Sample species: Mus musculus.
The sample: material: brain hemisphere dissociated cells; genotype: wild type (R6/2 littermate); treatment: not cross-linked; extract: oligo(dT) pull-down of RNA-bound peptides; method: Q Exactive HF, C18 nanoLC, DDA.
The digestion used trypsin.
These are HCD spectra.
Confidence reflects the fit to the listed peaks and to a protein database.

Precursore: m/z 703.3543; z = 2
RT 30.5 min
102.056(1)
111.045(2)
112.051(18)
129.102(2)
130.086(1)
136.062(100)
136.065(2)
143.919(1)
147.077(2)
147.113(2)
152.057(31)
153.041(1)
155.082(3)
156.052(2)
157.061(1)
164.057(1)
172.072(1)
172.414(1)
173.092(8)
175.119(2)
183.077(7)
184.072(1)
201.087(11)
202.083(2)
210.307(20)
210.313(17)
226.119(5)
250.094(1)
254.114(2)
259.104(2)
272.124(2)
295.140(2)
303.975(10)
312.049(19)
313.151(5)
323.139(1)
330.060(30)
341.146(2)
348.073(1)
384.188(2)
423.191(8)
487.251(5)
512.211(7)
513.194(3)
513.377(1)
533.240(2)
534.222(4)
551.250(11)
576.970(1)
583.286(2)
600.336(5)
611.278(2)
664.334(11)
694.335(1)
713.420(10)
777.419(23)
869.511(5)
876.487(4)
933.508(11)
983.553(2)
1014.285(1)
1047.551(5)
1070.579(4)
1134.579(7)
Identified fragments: a1 (102.056) | y1-H2O (129.102) | y1-NH3 (130.086) | y1 (147.113) | a2 (173.092) | b2-H2O (183.077) | b2 (201.087) | b3-H2O (254.114) | int. SNG (259.104) | b3 (272.124) | b4-H2O (341.146) | y3 (423.191) | y4-CH4SO (487.251) | b6-H2O (512.211) | b6-NH3 (513.194) | y4-H2O (533.240) | y4-NH3 (534.222) | y4 (551.250) | y5-CH4SO (600.336) | b7-H2O (611.278) | y5 (664.334) | y6-CH4SO (713.420) | y6 (777.419) | y8-CH4SO (869.511) | y7 (876.487) | y8 (933.508) | y9-CH4SO (983.553) | y9 (1047.551) | y10-CH4SO (1070.579) | y10 (1134.579)
Candidate peptides:
1. EAASNGVLIQM(ox)EK, very high
PTMs: oxidation on M11
Chemical formula: C58H100N16O22S
Error: +1.5 ppm
Cleavages seen: 10 of 12
Precursor neutral mass: 1404.694 Da